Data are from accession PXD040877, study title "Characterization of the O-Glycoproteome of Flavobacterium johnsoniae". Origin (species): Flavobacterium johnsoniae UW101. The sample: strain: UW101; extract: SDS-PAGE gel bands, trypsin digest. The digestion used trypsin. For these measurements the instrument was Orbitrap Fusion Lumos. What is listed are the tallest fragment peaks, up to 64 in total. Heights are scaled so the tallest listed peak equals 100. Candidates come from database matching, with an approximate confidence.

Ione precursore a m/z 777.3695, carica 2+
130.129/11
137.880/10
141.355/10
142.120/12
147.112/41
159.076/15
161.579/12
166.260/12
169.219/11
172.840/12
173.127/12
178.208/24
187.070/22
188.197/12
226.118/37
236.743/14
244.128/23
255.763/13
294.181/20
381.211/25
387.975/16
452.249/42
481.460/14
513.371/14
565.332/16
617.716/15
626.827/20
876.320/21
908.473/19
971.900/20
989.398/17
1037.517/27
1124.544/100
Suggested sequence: DADKSEDDIIASFK (confidence 0.99)
Modified residues: none
Calculated monoisotopic mass: 1552.7257 Da
Error: -0.8 ppm
Taxon: Flavobacterium johnsoniae
Peak annotations: y1 +K = 147.112, y2 +F = 294.181, y3 +S = 381.211, y4 +A = 452.249, y5 +I = 565.332, y8 +DDI = 908.473, y9 +E = 1037.517, y10 +S = 1124.544, y11²⁺ +K = 626.827, b2 +DA = 187.070, b8 = 876.320, b9 +I = 989.398, a2 = 159.076, int(DK) = 244.128